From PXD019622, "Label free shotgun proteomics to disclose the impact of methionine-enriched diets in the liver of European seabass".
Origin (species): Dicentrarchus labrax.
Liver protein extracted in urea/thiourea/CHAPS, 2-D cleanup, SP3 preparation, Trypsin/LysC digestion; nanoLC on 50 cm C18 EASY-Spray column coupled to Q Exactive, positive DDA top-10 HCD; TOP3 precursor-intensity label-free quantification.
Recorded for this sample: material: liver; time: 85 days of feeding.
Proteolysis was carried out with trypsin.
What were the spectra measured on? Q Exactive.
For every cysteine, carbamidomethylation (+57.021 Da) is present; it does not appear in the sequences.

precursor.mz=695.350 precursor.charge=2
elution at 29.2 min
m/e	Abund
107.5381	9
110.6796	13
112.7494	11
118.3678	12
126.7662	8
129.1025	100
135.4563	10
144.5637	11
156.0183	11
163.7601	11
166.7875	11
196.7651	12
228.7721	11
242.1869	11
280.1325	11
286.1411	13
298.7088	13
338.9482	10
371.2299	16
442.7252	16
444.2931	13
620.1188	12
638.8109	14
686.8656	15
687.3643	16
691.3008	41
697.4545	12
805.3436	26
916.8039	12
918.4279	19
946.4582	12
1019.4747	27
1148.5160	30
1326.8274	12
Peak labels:
* 242.1869 = b(2)
* 371.2299 = b(3)
* 638.8109 = y(10)(2+)
* 691.3008 = y(5)
* 805.3436 = y(6)
* 918.4279 = y(7)
* 1019.4747 = y(8)
* 1148.5160 = y(9)
Peptide: LKETLNPQMCR
Reliability: very high
PTMs: only the fixed ones; Chemical formula: C57H100N18O18S2; Backbone bonds with an ion: 6 of 10; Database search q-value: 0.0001; Observed mass: 1388.685 Da